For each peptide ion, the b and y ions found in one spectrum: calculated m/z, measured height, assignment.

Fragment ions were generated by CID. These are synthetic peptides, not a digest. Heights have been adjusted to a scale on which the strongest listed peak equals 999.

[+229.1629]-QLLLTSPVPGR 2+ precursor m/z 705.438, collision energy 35
mz 584.397 intens 999 b3+
mz 826.478 intens 899 y8+
mz 1052.646 intens 879 y10+
mz 1081.682 intens 869 b8+
mz 939.562 intens 859 y9+
mz 471.313 intens 779 b2+
mz 358.229 intens 739 b1+
mz 697.481 intens 659 b4+
mz 713.394 intens 529 y7+
mz 612.346 intens 460 y6+
mz 525.314 intens 450 y5+
mz 798.529 intens 450 b5+
mz 329.193 intens 400 y3+
mz 885.561 intens 350 b6+
mz 1235.756 intens 120 b10+
mz 526.827 intens 80 y10++
mz 470.285 intens 70 y9++
mz 357.201 intens 60 y7++
mz 428.262 intens 40 y4+
mz 982.613 intens 20 b7+

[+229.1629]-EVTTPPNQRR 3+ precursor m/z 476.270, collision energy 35
mz 459.279 intens 999 y3+
mz 384.217 intens 902 y6++
mz 660.377 intens 870 b4+
mz 458.281 intens 677 b2+
mz 626.846 intens 644 b9++
mz 534.799 intens 419 y9++
mz 175.119 intens 387 y1+
mz 559.329 intens 322 b3+
mz 359.213 intens 226 b1+
mz 670.374 intens 193 y5+
mz 230.143 intens 161 y3++
mz 331.220 intens 129 y2+
mz 335.691 intens 129 y5++
mz 434.741 intens 129 y7++
mz 573.322 intens 129 y4+
mz 287.164 intens 64 y4++
mz 485.265 intens 64 y8++
mz 767.427 intens 64 y6+

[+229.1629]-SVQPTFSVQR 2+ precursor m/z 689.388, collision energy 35
mz 834.447 intens 999 y7+
mz 544.329 intens 889 b3+
mz 962.505 intens 410 y8+
mz 1061.574 intens 340 y9+
mz 1203.657 intens 340 b9+
mz 416.271 intens 290 b2+
mz 317.202 intens 280 b1+
mz 889.498 intens 220 b6+
mz 976.530 intens 160 b7+
mz 1075.599 intens 150 b8+
mz 742.430 intens 130 b5+
mz 489.278 intens 120 y4+
mz 636.346 intens 110 y5+
mz 402.246 intens 80 y3+
mz 417.727 intens 60 y7++
mz 641.382 intens 50 b4+
mz 737.394 intens 50 y6+
mz 303.178 intens 40 y2+
mz 318.677 intens 20 y5++
mz 369.201 intens 20 y6++
mz 531.291 intens 20 y9++

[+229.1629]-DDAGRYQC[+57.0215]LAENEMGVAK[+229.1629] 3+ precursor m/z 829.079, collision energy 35
mz 1013.506 intens 999 y16++
mz 876.396 intens 937 b13++
mz 811.875 intens 812 b12++
mz 734.443 intens 624 y5+
mz 754.854 intens 562 b11++
mz 970.427 intens 562 b15++
mz 1055.480 intens 562 b17++
mz 603.403 intens 500 y4+
mz 1019.962 intens 500 b16++
mz 376.276 intens 437 y1+
mz 447.313 intens 437 y2+
mz 460.224 intens 437 b2+
mz 690.332 intens 375 b10++
mz 977.529 intens 375 y7+
mz 941.917 intens 312 b14++
mz 345.197 intens 250 b1+
mz 654.814 intens 250 b9++
mz 789.895 intens 250 y12++
mz 1071.020 intens 250 y17++
mz 546.381 intens 187 y3+
mz 744.384 intens 187 b5+
mz 863.486 intens 187 y6+
mz 949.477 intens 187 y14++
mz 531.261 intens 125 b3+
mz 589.308 intens 125 y9++
mz 598.272 intens 125 b8++
mz 645.850 intens 125 y10++
mz 725.865 intens 125 y11++
mz 907.447 intens 125 b6+
mz 1106.571 intens 125 y8+
mz 1177.608 intens 125 y9+
mz 372.696 intens 62 b5++
mz 489.268 intens 62 y7++
mz 588.283 intens 62 b4+
mz 1035.506 intens 62 b7+

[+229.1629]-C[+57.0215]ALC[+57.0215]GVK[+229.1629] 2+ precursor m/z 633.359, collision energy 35
mz 376.276 intens 999 y1+
mz 692.396 intens 579 y4+
mz 532.366 intens 549 y3+
mz 876.517 intens 480 y6+
mz 574.322 intens 460 b3+
mz 890.443 intens 400 b6+
mz 461.238 intens 380 b2+
mz 805.480 intens 370 y5+
mz 390.201 intens 350 b1+
mz 475.344 intens 260 y2+
mz 734.353 intens 260 b4+
mz 791.374 intens 190 b5+
mz 438.762 intens 60 y6++
mz 403.244 intens 20 y5++

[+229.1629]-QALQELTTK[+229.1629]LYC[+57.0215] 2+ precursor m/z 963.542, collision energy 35
mz 792.990 intens 999 b10++
mz 874.522 intens 939 b11++
mz 736.448 intens 709 b9++
mz 799.451 intens 290 b5+
mz 1014.549 intens 240 y6+
mz 913.501 intens 230 y5+
mz 670.409 intens 220 b4+
mz 912.535 intens 200 b6+
mz 542.350 intens 180 b3+
mz 1127.633 intens 170 y7+
mz 358.229 intens 160 b1+
mz 429.266 intens 160 b2+
mz 1384.734 intens 130 y9+
mz 812.454 intens 120 y4+
mz 1256.676 intens 120 y8+
mz 1568.856 intens 100 y11+
mz 1013.583 intens 90 b7+
mz 1497.818 intens 80 y10+
mz 1114.631 intens 60 b8+
mz 784.931 intens 50 y11++
mz 1471.888 intens 20 b9+
mz 749.413 intens 10 y10++
mz 1584.973 intens 10 b10+

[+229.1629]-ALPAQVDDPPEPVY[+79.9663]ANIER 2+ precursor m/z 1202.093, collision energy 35
mz 1039.562 intens 999 b8+
mz 1364.625 intens 719 y11+
mz 1267.572 intens 110 y10+
mz 924.535 intens 100 b7+
mz 1170.519 intens 100 y9+
mz 1041.476 intens 90 y8+
mz 414.291 intens 30 b2+
mz 1362.710 intens 30 b11+
mz 710.440 intens 20 b5+
mz 809.508 intens 20 b6+
mz 1136.615 intens 20 b9+
mz 1479.652 intens 20 y12+
mz 1989.895 intens 20 y17+

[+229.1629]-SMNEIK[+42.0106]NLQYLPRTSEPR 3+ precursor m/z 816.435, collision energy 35
mz 1088.561 intens 999 b7+
mz 272.172 intens 130 y2+
mz 691.328 intens 50 b4+
mz 804.412 intens 50 b5+
mz 601.326 intens 40 b8++
mz 974.518 intens 30 b6+
mz 1000.532 intens 30 y16++
mz 1024.046 intens 30 b15++
mz 1066.052 intens 30 y17++
mz 746.887 intens 20 b10++
mz 878.989 intens 20 y14++
mz 1137.094 intens 20 b17++
mz 1201.645 intens 20 b8+
mz 1605.851 intens 20 b11+
mz 317.202 intens 10 b1+
mz 544.784 intens 10 b7++
mz 562.286 intens 10 b3+
mz 737.394 intens 10 y12++
mz 803.429 intens 10 b11++
mz 822.447 intens 10 y13++
mz 930.006 intens 10 b13++
mz 943.510 intens 10 y15++
mz 980.530 intens 10 b14++
mz 1329.703 intens 10 b9+

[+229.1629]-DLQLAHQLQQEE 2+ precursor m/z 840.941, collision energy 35
mz 767.415 intens 999 b11++
mz 702.893 intens 649 b10++
mz 638.864 intens 440 b9++
mz 770.461 intens 400 b5+
mz 907.520 intens 310 b6+
mz 1148.662 intens 310 b8+
mz 1035.578 intens 280 b7+
mz 518.293 intens 250 b7++
mz 574.835 intens 210 b8++
mz 911.422 intens 200 y7+
mz 699.424 intens 190 b4+
mz 1276.721 intens 120 b9+
mz 586.340 intens 110 b3+
mz 345.197 intens 100 b1+
mz 982.459 intens 90 y8+
mz 646.304 intens 70 y5+
mz 774.363 intens 60 y6+
mz 454.264 intens 50 b6++
mz 458.281 intens 50 b2+
mz 1095.543 intens 50 y9+
mz 1336.686 intens 40 y11+
mz 405.162 intens 30 y3+
mz 533.220 intens 30 y4+

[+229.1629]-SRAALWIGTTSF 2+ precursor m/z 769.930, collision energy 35
mz 687.391 intens 999 b11++
mz 643.875 intens 759 b10++
mz 1027.625 intens 649 b7+
mz 914.541 intens 539 b6+
mz 593.351 intens 420 b9++
mz 514.316 intens 400 b7++
mz 457.774 intens 360 b6++
mz 728.462 intens 350 b5+
mz 542.827 intens 230 b8++
mz 1084.646 intens 210 b8+
mz 625.319 intens 190 y6+
mz 1185.694 intens 190 b9+
mz 544.340 intens 130 b3+
mz 615.378 intens 120 b4+
mz 473.303 intens 80 b2+
mz 811.398 intens 80 y7+
mz 253.118 intens 70 y2+
mz 1286.742 intens 70 b10+
mz 354.166 intens 40 y3+
mz 611.833 intens 40 y11++
mz 512.235 intens 30 y5+
mz 1222.658 intens 30 y11+
mz 317.202 intens 20 b1+
mz 455.214 intens 20 y4+
mz 924.483 intens 20 y8+
mz 1373.774 intens 20 b11+
mz 1066.557 intens 10 y10+

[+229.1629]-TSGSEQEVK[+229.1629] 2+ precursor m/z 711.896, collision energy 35
mz 948.520 intens 999 y6+
mz 376.276 intens 749 y1+
mz 475.344 intens 699 y2+
mz 1092.573 intens 500 y8+
mz 1047.516 intens 470 b8+
mz 691.346 intens 460 b5+
mz 732.445 intens 390 y4+
mz 1005.541 intens 320 y7+
mz 819.405 intens 250 b6+
mz 562.303 intens 220 b4+
mz 604.387 intens 220 y3+
mz 331.218 intens 210 b1+
mz 418.250 intens 160 b2+
mz 861.488 intens 130 y5+
mz 503.274 intens 20 y7++
mz 546.790 intens 20 y8++
mz 431.248 intens 10 y5++